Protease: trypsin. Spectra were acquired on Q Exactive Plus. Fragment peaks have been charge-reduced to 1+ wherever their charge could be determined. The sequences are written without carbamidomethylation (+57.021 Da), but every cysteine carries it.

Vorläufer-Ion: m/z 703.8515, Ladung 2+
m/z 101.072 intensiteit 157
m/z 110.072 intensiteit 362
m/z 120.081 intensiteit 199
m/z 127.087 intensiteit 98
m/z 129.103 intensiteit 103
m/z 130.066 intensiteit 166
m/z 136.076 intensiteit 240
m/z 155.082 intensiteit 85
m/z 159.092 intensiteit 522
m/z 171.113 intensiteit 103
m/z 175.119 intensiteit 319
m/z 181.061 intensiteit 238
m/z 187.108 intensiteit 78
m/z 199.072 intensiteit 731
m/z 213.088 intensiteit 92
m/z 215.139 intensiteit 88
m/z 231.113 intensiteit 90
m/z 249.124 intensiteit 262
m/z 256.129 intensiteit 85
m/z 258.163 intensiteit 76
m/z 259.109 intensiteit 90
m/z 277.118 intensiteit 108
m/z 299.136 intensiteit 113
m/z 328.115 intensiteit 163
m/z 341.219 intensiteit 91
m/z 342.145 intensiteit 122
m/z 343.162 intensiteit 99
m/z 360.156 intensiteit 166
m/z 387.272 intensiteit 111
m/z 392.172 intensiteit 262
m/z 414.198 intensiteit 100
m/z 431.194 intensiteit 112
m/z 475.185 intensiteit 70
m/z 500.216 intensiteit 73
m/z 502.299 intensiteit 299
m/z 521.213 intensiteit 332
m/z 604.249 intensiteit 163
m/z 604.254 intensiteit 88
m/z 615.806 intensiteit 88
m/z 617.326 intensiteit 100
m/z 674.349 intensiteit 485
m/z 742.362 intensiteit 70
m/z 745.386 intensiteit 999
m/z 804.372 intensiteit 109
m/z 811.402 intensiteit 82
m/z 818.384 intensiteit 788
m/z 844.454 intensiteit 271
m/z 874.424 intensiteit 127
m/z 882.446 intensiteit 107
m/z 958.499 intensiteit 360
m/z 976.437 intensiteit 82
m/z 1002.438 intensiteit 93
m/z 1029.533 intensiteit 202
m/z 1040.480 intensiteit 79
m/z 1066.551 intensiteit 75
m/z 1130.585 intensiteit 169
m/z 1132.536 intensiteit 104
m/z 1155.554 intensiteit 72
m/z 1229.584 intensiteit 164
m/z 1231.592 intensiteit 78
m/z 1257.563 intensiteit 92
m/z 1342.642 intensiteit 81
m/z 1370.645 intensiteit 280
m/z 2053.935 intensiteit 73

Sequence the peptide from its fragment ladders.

The 2+ precursor at m/z 703.8515 corresponds to a neutral mass of 1405.688 Da.

We read the y series from the C-terminus, starting from water plus a proton (19.018):
y1 175.119: +156.101 = R
y3 387.272: +212.153 = possibly L/I + V (order not shown)
y4 502.299: +115.027 = D
y5 617.326: +115.027 = a mass that would fit D
y6 674.349: +57.023 = G
y7 745.386: +71.037 = A
y8 844.454: +99.068 = V
y9 958.499: +114.045 = N
y10 1029.533: +71.034 = A
y11 1130.585: +101.052 = T
The whole peptide (MH+) lies 276.11 above the last y ion, matching possibly E + F (order not shown)

Reading, N- to C-terminus: <gap 276.11>TANVAG<gap 115.027>D<gap 212.153>R (unresolved stretches are given as masses).

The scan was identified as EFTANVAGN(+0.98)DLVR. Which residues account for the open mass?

276.11 Da is EF, whose residues add up to 276.111.
115.027 Da is N(+0.98), whose residues add up to 115.027.
212.153 Da is LV, whose residues add up to 212.152.
Calculated mass 1405.684 Da; observed 1405.688 Da.

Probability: 99%
Identified fragments: 120.081: immonium F; 175.119: y1; 249.124: a2; 259.109: b2-H2O; 277.118: b2; 343.162: VAGN(+0.98) internal; 360.156: b3-H2O; 387.272: y3; 431.194: b4-H2O; 502.299: y4; 617.326: y5; 674.349: y6; 745.386: y7; 844.454: y8; 958.499: y9; 1029.533: y10; 1130.585: y11